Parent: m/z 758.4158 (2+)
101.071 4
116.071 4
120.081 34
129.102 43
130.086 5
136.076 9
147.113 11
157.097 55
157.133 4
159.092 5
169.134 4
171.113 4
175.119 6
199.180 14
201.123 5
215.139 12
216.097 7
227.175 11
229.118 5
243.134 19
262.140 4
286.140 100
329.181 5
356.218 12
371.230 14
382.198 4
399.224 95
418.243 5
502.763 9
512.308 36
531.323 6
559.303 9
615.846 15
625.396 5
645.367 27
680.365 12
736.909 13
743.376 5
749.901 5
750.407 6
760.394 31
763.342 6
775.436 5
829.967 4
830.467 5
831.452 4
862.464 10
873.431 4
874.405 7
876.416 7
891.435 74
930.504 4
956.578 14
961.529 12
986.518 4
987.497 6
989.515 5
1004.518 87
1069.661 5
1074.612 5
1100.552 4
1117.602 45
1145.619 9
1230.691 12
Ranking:
1. (+43.01)-LELLLMDNLRDK	very high, 99%
Mods: carbamylation on the N-terminus; Cleavages seen: 11 of 11; Taxon: Homo sapiens; Precursor neutral mass: 1514.817 Da
Peak identities:
ion	m/z
a1	129.102
y1-NH3	130.086
y1	147.113
b1	157.097
internal-LL-CO	199.180
internal-EL-CO	215.139
internal-LL	227.175
internal-EL	243.134
y2	262.140
b2	286.140
internal-ELL	356.218
a3	371.230
b3	399.224
y3	418.243
y8(2+)	502.763
b4	512.308
y4	531.323
y9(2+)	559.303
y10(2+)	615.846
b5	625.396
y5	645.367
y11(2+)	680.365
p-NH3(2+)	749.901
p-NH3(2+) M+1	750.407
y6	760.394
y7-H2O	873.431
y7-NH3	874.405
y7	891.435
y8-NH3	987.497
y8	1004.518
y9	1117.602
y10	1230.691

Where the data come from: Organism(s): Homo sapiens. Sample conditions: material: cell line; strain: SNU119. The proteins underwent trypsin digestion. Fragmentation used: HCD.